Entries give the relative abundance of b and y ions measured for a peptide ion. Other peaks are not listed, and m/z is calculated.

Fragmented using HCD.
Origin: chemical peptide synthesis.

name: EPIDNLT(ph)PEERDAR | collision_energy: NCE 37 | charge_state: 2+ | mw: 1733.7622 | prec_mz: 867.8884
[175.119, 160] <y1>, [227.103, 70] <b2>, [246.156, 999] <y2>,
[361.183, 70] <y3>, [436.715, 130] <y7++>, [517.284, 40] <y4>,
[646.327, 90] <y5>, [872.422, 240] <y7>
//

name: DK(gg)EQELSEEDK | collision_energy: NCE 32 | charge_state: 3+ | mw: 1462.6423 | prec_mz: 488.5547
[147.113, 250] <y1>, [262.140, 220] <y2>, [304.132, 30] <y5++>,
[358.172, 120] <b2>, [391.182, 150] <y3>, [487.215, 130] <b3>,
[520.225, 140] <y4>, [607.257, 999] <y5>, [615.273, 90] <b4>,
[720.341, 280] <y6>, [744.316, 190] <b5>, [849.384, 70] <y7>
//

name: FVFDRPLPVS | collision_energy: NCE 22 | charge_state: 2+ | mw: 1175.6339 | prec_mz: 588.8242
[106.050, 30] <y1>, [247.144, 639] <b2>, [302.171, 579] <y3>,
[394.213, 40] <b3>, [438.242, 60] <b7++>, [465.756, 70] <y8++>,
[486.769, 629] <b8++>, [509.239, 20] <b4>, [512.308, 60] <y5>,
[515.290, 20] <y9++>, [536.303, 629] <b9++>, [665.341, 80] <b5>,
[668.409, 40] <y6>, [762.393, 10] <b6>, [783.436, 120] <y7>,
[875.477, 609] <b7>, [930.504, 999] <y8>, [972.530, 20] <b8>,
[1029.573, 30] <y9>, [1071.599, 40] <b9>
//

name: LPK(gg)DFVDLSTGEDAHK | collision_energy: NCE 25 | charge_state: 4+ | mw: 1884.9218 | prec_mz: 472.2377
[147.113, 90] <y1>, [211.144, 60] <b2>, [235.622, 20] <y4++>,
[253.121, 10] <y7+++>, [284.172, 60] <y2>, [284.658, 20] <b4++>,
[319.826, 20] <y9+++>, [328.654, 50] <y6++>, [355.209, 50] <y3>,
[358.192, 30] <b5++>, [379.177, 210] <y7++>, [391.191, 20] <y11+++>,
[407.727, 50] <b6++>, [422.693, 589] <y8++>, [453.282, 20] <b3>,
[465.240, 90] <b7++>, [470.236, 110] <y4>, [479.235, 300] <y9++>,
[521.782, 30] <b8++>, [536.749, 999] <y10++>, [559.269, 30] <y14+++>,
[568.309, 70] <b4>, [586.283, 190] <y11++>, [591.620, 220] <y15+++>,
[599.278, 80] <y5>, [644.333, 30] <b11++>, [656.300, 430] <y6>,
[715.377, 490] <b5>, [757.348, 350] <y7>, [814.446, 110] <b6>,
[844.380, 529] <y8>, [929.473, 180] <b7>, [957.464, 30] <y9>
//

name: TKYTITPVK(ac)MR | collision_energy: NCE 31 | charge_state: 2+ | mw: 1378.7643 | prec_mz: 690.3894
[175.119, 50] <y1>, [230.150, 340] <b2>, [336.697, 10] <y5++>,
[393.213, 230] <b3>, [494.261, 80] <b4>, [607.345, 40] <b5>,
[639.866, 50] <y10++>, [672.386, 549] <y5>, [708.393, 40] <b6>,
[773.434, 599] <y6>, [886.518, 340] <y7>, [987.566, 679] <y8>,
[1150.629, 999] <y9>
//

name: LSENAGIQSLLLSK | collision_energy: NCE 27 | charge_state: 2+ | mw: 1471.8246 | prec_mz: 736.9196
[147.113, 120] <y1>, [201.123, 260] <b2>, [234.145, 589] <y2>,
[330.166, 70] <b3>, [347.229, 450] <y3>, [444.209, 150] <b4>,
[460.313, 290] <y4>, [515.246, 300] <b5>, [515.319, 20] <y10++>,
[572.267, 80] <b6>, [572.340, 40] <y11++>, [573.397, 100] <y5>,
[636.862, 70] <y12++>, [660.429, 350] <y6>, [680.378, 50] <y13++>,
[685.352, 70] <b7>, [788.488, 669] <y7>, [813.410, 30] <b8>,
[900.442, 10] <b9>, [901.572, 190] <y8>, [958.593, 999] <y9>,
[1013.526, 30] <b10>, [1029.630, 310] <y10>, [1126.610, 60] <b11>,
[1143.673, 270] <y11>, [1239.694, 20] <b12>, [1272.716, 110] <y12>,
[1359.748, 70] <y13>
//

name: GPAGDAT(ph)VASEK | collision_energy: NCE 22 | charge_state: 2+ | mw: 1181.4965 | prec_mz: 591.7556
[147.113, 110] <y1>, [155.081, 470] <b2>, [226.119, 579] <b3>,
[276.155, 80] <y2>, [283.140, 160] <b4>, [363.187, 320] <y3>,
[398.167, 390] <b5>, [434.225, 450] <y4>, [469.204, 60] <b6>,
[514.718, 150] <y10++>, [533.293, 240] <y5>, [563.245, 410] <y11++>,
[650.218, 60] <b7>, [714.307, 170] <y6>, [749.287, 60] <b8>,
[785.344, 450] <y7>, [820.324, 110] <b9>, [900.371, 280] <y8>,
[957.392, 999] <y9>, [1028.430, 669] <y10>, [1036.398, 90] <b11>
//

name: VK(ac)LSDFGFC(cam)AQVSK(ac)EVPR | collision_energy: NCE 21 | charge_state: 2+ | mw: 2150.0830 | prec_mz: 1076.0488
[175.119, 20] <y1>, [270.181, 500] <b2>, [272.172, 999] <y2>,
[371.240, 280] <y3>, [383.265, 270] <b3>, [470.297, 130] <b4>,
[500.283, 260] <y4>, [585.324, 170] <b5>, [670.388, 180] <y5>,
[732.393, 230] <b6>, [757.420, 609] <y6>, [789.414, 50] <b7>,
[856.489, 350] <y7>, [936.483, 190] <b8>, [941.462, 150] <y16++>,
[984.547, 210] <y8>, [1026.515, 30] <y17++>, [1055.584, 240] <y9>,
[1096.513, 140] <b9>, [1167.550, 90] <b10>, [1215.615, 430] <y10>,
[1295.609, 160] <b11>, [1362.683, 150] <y11>, [1394.677, 240] <b12>,
[1419.705, 519] <y12>, [1566.773, 150] <y13>, [1768.832, 150] <y15>,
[1879.926, 130] <b16>, [1881.916, 130] <y16>
//

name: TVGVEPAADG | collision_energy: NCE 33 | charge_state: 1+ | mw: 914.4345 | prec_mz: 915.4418
[191.066, 70] <y2>, [201.123, 110] <b2>, [258.145, 190] <b3>,
[262.103, 90] <y3>, [333.140, 70] <y4>, [357.213, 90] <b4>,
[430.193, 999] <y5>, [486.256, 60] <b5>, [559.236, 50] <y6>,
[583.309, 10] <b6>, [654.346, 10] <b7>, [725.383, 10] <b8>
//

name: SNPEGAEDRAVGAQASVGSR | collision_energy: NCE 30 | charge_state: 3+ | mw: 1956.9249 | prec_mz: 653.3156
[175.119, 30] <y1>, [262.151, 30] <y2>, [319.172, 130] <y3>,
[352.688, 30] <y7++>, [388.206, 20] <y8++>, [418.241, 70] <y4>,
[466.251, 30] <y10++>, [478.707, 180] <b9++>, [505.273, 280] <y5>,
[514.226, 170] <b10++>, [563.760, 50] <b11++>, [576.310, 410] <y6>,
[592.271, 90] <b12++>, [627.789, 20] <b13++>, [704.369, 290] <y7>,
[727.337, 30] <b15++>, [775.406, 180] <y8>, [832.427, 999] <y9>,
[931.496, 150] <y10>, [956.407, 370] <b9>, [1002.533, 30] <y11>,
[1027.444, 509] <b10>, [1126.512, 130] <b11>, [1183.534, 50] <b12>,
[1254.571, 60] <b13>
//

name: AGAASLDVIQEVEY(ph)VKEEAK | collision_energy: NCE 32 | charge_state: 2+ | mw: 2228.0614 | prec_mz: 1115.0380
[136.074, 60] <imm Y>, [147.113, 90] <y1>, [200.103, 509] <b3>,
[218.150, 290] <y2>, [271.140, 310] <b4>, [347.193, 210] <y3>,
[358.172, 300] <b5>, [471.256, 230] <b6>, [476.235, 430] <y4>,
[586.283, 999] <b7>, [604.330, 689] <y5>, [685.352, 859] <b8>,
[703.398, 500] <y6>, [798.436, 450] <b9>, [822.400, 130] <y13++>,
[879.914, 110] <y14++>, [926.494, 659] <b10>, [936.456, 210] <y15++>,
[946.428, 539] <y7>, [979.972, 300] <y16++>, [1015.490, 230] <y17++>,
[1055.537, 210] <b11>, [1075.471, 719] <y8>, [1174.539, 889] <y9>,
[1303.582, 559] <y10>, [1431.640, 290] <y11>, [1526.677, 110] <b14>,
[1544.724, 909] <y12>, [1643.793, 210] <y13>, [1758.820, 240] <y14>
//

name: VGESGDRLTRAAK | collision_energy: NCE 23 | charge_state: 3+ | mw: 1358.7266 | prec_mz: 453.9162
[157.097, 110] <b2>, [286.140, 40] <b3>, [373.172, 10] <b4>,
[408.264, 40] <y7++>, [494.288, 50] <y9++>, [537.804, 210] <y10++>,
[602.326, 310] <y11++>, [630.836, 999] <y12++>
//

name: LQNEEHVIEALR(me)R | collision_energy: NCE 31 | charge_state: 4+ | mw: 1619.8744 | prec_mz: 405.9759
[175.119, 310] <y1>, [242.150, 140] <b2>, [265.182, 330] <y4++>,
[329.703, 130] <y5++>, [336.542, 300] <y8+++>, [345.236, 10] <y2>,
[356.193, 10] <b3>, [379.556, 80] <y9+++>, [386.245, 589] <y6++>,
[422.570, 40] <y10+++>, [435.780, 999] <y7++>, [458.320, 40] <y3>,
[460.585, 110] <y11+++>, [504.309, 969] <y8++>, [529.357, 70] <y4>,
[568.830, 709] <y9++>, [633.352, 440] <y10++>, [658.399, 70] <y5>,
[690.373, 170] <y11++>, [771.484, 90] <y6>, [870.552, 20] <y7>
//